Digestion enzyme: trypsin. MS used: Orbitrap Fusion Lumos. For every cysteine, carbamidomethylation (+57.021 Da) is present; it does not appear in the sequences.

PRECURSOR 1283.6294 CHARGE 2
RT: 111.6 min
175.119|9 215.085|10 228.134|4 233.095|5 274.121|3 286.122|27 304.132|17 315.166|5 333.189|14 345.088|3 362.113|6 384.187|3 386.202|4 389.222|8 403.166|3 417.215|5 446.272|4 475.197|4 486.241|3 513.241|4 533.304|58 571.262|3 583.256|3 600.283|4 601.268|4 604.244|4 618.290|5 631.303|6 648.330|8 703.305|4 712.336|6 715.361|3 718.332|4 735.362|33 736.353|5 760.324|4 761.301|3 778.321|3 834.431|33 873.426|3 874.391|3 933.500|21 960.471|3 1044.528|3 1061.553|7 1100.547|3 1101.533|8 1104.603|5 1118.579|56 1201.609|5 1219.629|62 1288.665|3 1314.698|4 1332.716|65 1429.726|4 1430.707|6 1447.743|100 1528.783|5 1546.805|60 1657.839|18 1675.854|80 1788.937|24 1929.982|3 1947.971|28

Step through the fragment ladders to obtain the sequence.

The 2+ precursor at m/z 1283.6294 corresponds to a neutral mass of 2565.244 Da.

y-ion ladder, read starting at the C-terminus, from H2O plus a proton (19.018):
y1 175.119: +156.101 = R
y3 333.189: +158.070 = a gap that may be A + S, or G + T (this step gives no order)
y4 446.272: +113.083 = L/I
y5 533.304: +87.032 = S
y6 648.330: +115.026 = D
y7 735.362: +87.032 = S
y8 834.431: +99.069 = V
y9 933.500: +99.069 = V
y10 1061.553: +128.053 = Q
y11 1118.579: +57.026 = G
y12 1219.629: +101.050 = T
y13 1332.716: +113.087 = L/I
y14 1447.743: +115.027 = D
y15 1546.805: +99.062 = V
y16 1675.854: +129.049 = E
y17 1788.937: +113.083 = L/I
Beyond the last y ion, up to the whole peptide (MH+): 777.31 = a gap that this step does not resolve

Series: b; read from: N-terminus; start: a proton (1.007):
b2 233.095: +232.088 = a gap that may be M + T (this step gives no order)
b3 304.132: +71.037 = A
b4 417.215: +113.083 = L/I
b6 618.290: +201.075 = a gap that may be N + S (this step gives no order)
b7 778.321: +160.031 = C(+57.02)

Together the steps give [gap 232.088]AL[gap 201.075]CLEVDLTGQVVSDSL[gap 158.070]R, with each open stretch written as its mass. Any L could be I.

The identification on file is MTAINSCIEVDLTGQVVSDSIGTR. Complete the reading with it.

The gap of 232.088 is MT, calculated 232.088.
The gap of 201.075 is NS, calculated 201.075.
The gap of 158.070 is GT, calculated 158.069.
Whole peptide: calculated 2565.241 Da, measured 2565.244.

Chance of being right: 0.99
Assignments: 175.119 = y1; 333.189 = y3; 446.272 = y4; 533.304 = y5; 648.330 = y6; 735.362 = y7; 834.431 = y8; 933.500 = y9; 1061.553 = y10; 1118.579 = y11; 1219.629 = y12; 1332.716 = y13; 1447.743 = y14; 1546.805 = y15; 1675.854 = y16; 1788.937 = y17; 233.095 = b2; 304.132 = b3; 417.215 = b4; 618.290 = b6; 778.321 = b7; 631.303 = y6-NH3; 718.332 = y7-NH3; 1044.528 = y10-NH3; 1201.609 = y12-H2O; 1314.698 = y13-H2O; 1429.726 = y14-H2O; 1430.707 = y14-NH3; 715.361 = y14-H2O++; 1528.783 = y15-H2O; 1657.839 = y16-H2O; 215.085 = b2-H2O; 286.122 = b3-H2O; 600.283 = b6-H2O; 601.268 = b6-NH3; 761.301 = b7-NH3; 389.222 = a4; 228.134 = internal IN; 274.121 = internal CI; 315.166 = internal INS; 362.113 = internal NSC; 386.202 = internal AINS; 403.166 = internal CIE; 475.197 = internal INSC